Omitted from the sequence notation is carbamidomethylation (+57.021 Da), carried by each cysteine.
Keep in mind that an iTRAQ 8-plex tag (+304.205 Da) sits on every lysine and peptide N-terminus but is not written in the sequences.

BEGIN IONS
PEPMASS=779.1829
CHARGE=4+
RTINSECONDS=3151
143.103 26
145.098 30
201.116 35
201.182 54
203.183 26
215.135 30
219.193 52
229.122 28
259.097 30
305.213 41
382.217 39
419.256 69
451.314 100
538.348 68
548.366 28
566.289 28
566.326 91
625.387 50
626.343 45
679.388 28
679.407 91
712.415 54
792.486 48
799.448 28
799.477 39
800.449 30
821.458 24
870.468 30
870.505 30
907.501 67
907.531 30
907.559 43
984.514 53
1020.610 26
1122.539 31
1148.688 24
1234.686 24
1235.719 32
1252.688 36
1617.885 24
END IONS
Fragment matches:
451.314  y1
538.348  y2
625.387  y3
712.415  y4
799.448  y5
870.468  y6
984.514  y7
626.343  y10++
419.256  b1
566.326  b2
679.407  b3
792.486  b4
907.531  b5
1020.610  b6
1617.885  b12-H2O
305.213  intact tag
Candidates, best first:
1. NFLLDLQSGTLELNPGLNASSSSK | 0.99
PTMs: only the fixed ones
Formula: C122[13C]14H225N35[15N]2O45
Calculated monoisotopic mass: 3112.6866 Da
Mass error: +5.1 ppm
Neutral mass: 3112.702 Da

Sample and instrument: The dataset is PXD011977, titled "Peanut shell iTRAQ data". The biological material was derived from Arachis hypogaea. The sample: run type: fraction series; material: shell; extract: high-pH reversed-phase peptide fraction; itraq channels: mixed treatment conditions. Digestion was done with trypsin. Note that the instrument was TripleTOF 5600.